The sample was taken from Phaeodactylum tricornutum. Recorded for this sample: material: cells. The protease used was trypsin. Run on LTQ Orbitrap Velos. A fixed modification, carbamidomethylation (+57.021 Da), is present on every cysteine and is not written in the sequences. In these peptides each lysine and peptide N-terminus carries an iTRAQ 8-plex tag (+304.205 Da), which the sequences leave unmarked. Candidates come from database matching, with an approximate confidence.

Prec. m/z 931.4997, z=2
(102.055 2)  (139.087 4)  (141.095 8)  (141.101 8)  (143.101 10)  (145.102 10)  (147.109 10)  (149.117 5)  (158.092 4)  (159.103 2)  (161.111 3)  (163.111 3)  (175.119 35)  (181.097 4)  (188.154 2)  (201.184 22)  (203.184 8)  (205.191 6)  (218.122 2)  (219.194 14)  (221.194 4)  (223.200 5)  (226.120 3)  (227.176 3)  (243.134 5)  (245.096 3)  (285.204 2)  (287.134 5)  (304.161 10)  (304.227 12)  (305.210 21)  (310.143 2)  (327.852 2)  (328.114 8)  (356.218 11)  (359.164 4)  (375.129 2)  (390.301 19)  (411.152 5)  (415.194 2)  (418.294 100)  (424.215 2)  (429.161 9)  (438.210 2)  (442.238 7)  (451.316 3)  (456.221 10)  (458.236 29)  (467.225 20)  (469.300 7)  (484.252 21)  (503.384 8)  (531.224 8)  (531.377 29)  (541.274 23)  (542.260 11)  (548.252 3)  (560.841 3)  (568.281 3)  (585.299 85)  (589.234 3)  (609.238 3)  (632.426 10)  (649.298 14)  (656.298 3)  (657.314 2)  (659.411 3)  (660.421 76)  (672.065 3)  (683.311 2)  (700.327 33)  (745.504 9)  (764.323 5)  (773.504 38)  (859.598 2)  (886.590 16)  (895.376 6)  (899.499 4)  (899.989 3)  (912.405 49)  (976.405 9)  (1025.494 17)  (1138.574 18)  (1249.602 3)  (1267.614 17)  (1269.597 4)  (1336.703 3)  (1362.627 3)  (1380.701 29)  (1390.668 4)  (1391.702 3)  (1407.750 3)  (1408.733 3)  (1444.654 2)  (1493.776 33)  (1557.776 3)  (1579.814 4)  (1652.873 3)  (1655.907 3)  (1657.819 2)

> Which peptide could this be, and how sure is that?
LLEIIPDDTPM(+15.99)ER (confidence 99%)

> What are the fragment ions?
* 175.119 = y(1)
* 304.161 = y(2)
* 548.252 = y(4)
* 649.298 = y(5)
* 764.323 = y(6)
* 976.405 = y(8)
* 418.294 = b(1)
* 531.377 = b(2)
* 660.421 = b(3)
* 773.504 = b(4)
* 886.590 = b(5)
* 158.092 = y(1)-NH3
* 287.134 = y(2)-NH3
* 484.252 = y(4)-CH4SO
* 531.224 = y(4)-NH3
* 585.299 = y(5)-CH4SO
* 700.327 = y(6)-CH4SO
* 912.405 = y(8)-CH4SO
* 1025.494 = y(9)-CH4SO
* 1138.574 = y(10)-CH4SO
* 1267.614 = y(11)-CH4SO
* 657.314 = y(11)-H2O 2+
* 1380.701 = y(12)-CH4SO
* 390.301 = a(1)
* 503.384 = a(2)
* 632.426 = a(3)
* 899.499 = p-CH4SO 2+
* 328.114 = PDD internal
* 356.218 = LEI internal
* 429.161 = PDDT internal
* 469.300 = LEII internal
* 102.055 = immonium E
* 305.210 = cleaved tag

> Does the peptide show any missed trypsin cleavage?
No missed cleavages.

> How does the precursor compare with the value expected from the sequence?
With a calculated m/z of 931.4978, the error comes to +2.1 ppm.